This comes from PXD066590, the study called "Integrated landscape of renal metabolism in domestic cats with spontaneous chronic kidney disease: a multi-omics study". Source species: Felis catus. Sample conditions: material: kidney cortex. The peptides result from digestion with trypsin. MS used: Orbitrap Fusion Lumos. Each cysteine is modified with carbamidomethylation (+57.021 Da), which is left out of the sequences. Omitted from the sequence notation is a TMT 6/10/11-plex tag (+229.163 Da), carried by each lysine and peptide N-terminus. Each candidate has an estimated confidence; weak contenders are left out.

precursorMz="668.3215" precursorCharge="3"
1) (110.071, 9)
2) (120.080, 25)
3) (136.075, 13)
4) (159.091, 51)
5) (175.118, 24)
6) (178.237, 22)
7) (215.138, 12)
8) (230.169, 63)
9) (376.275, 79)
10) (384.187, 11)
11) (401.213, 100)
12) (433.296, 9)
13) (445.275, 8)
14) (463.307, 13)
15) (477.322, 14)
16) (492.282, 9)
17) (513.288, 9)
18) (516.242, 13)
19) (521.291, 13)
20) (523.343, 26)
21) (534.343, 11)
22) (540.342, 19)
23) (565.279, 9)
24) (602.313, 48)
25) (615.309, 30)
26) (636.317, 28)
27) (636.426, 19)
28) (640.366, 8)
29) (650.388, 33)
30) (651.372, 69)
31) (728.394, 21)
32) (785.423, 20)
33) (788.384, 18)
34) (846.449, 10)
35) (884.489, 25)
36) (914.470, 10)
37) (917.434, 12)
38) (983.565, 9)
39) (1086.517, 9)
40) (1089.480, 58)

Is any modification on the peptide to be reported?
No modifications to list.

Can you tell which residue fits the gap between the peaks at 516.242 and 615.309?
The gap equals 99.067 and corresponds to valine (V), which has a residue mass of 99.068.

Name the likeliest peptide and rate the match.
GWEWEGDWIVDPER (firm, 99%)

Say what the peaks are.
- imm W, 159.091
- y1, 175.118
- tag ion, 230.169
- y3-NH3, 384.187
- y3, 401.213
- a2, 445.275
- y4, 516.242
- b3, 602.313
- y5, 615.309
- y6, 728.394
- b4, 788.384
- y7, 914.470
- b5, 917.434
- y9, 1086.517
- b7, 1089.480

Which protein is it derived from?
C2 domain-containing protein (MYOF, A0ABI7XJ63), residues 904 to 917.